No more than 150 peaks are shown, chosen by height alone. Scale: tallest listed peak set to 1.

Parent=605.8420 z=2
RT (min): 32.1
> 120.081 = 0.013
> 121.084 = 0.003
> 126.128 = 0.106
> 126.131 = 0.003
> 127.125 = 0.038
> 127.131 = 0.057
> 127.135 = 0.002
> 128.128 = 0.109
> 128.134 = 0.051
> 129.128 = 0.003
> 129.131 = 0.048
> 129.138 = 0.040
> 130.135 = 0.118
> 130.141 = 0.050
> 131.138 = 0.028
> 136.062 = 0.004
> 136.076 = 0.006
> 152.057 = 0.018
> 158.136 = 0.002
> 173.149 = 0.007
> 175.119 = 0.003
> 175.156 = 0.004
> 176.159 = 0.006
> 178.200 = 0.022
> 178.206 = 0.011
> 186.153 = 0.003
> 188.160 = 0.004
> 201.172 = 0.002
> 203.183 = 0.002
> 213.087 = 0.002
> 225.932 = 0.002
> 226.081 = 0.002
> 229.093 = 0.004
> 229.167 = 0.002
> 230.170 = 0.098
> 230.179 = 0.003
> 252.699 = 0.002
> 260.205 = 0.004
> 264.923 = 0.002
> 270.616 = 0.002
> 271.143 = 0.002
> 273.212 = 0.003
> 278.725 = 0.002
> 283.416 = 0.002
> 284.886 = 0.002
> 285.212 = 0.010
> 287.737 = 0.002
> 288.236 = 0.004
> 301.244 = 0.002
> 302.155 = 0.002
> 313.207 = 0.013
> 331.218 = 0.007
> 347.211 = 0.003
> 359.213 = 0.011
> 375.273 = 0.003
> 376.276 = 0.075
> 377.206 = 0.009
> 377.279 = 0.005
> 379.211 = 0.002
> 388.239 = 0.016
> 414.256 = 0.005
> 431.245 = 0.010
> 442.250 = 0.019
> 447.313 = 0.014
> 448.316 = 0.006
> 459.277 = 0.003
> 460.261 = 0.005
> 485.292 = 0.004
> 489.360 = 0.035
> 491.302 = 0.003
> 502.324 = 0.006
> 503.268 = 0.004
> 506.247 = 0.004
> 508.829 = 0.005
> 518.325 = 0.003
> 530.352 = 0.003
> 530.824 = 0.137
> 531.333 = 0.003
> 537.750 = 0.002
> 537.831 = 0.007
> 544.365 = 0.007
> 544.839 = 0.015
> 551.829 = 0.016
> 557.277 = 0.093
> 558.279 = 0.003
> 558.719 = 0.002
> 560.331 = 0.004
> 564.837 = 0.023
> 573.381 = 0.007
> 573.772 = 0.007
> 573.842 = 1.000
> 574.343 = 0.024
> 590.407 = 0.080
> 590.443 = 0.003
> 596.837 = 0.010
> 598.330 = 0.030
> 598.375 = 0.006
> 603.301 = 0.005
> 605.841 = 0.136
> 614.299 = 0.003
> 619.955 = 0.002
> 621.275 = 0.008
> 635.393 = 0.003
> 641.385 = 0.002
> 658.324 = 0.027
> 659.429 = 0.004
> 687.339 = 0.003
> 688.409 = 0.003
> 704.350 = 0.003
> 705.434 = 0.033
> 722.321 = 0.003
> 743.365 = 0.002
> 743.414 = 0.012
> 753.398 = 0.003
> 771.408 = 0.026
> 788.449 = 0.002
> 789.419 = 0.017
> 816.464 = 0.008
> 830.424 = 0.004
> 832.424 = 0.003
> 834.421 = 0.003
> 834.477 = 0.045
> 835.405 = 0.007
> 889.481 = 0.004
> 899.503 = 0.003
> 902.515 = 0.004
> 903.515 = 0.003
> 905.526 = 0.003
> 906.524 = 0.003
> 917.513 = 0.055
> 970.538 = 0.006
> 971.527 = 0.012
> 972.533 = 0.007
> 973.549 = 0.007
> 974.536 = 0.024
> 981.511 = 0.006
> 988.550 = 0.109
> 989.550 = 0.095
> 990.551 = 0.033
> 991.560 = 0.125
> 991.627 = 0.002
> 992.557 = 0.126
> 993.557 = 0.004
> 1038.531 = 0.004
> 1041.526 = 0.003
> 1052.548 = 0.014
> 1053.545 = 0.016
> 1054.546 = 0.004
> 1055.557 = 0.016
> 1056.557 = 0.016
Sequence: YWRDTLK[TMT6plex]
Reliability: 0.85
Alternative assignments: n/a
Mods: a TMT 6/10/11-plex tag on K7
Elemental formula: C54[13C]4H88N13[15N]O14
Calculated mass: 1209.6709 Da
Precursor mass error: -1.2 ppm
Bonds covered: 4 of 6
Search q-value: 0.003
Protein: Complement C5 (C5, P06684)
Location: 1231-1237
Protein's organism: Mus musculus
Precursor neutral mass: 1209.669 Da
Order not shown by the fragments: Y1-R3
Fragment ions:
126.128,tag reporter
126.131,tag reporter
127.125,tag reporter
127.131,tag reporter
127.135,tag reporter
128.128,tag reporter
128.134,tag reporter
129.128,tag reporter
129.131,tag reporter
129.138,tag reporter
130.135,tag reporter
130.141,tag reporter
131.138,tag reporter
136.076,Imm-Y
230.170,intact tag
376.276,y1+
377.279,y1+ iso1
489.360,y2+
506.247,b3+
573.381,y3-NH3+
590.407,y3+
596.837,prec-H2O++
605.841,prec++
621.275,b4+
688.409,y4-NH3+
705.434,y4+
722.321,b5+
835.405,b6+

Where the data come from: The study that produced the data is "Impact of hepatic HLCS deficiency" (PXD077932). Species of origin: Mus musculus. Sample conditions: run type: fraction series; material: liver; genotype: Hlcs floxed; time: 24 h fasted; tmt mix: eGFP-injected control and iCre-injected Hlcs liver knockout; fraction: 19. Proteins were subjected to digestion with trypsin. Fragmentation was carried out by HCD, with Orbitrap Fusion Lumos as the instrument.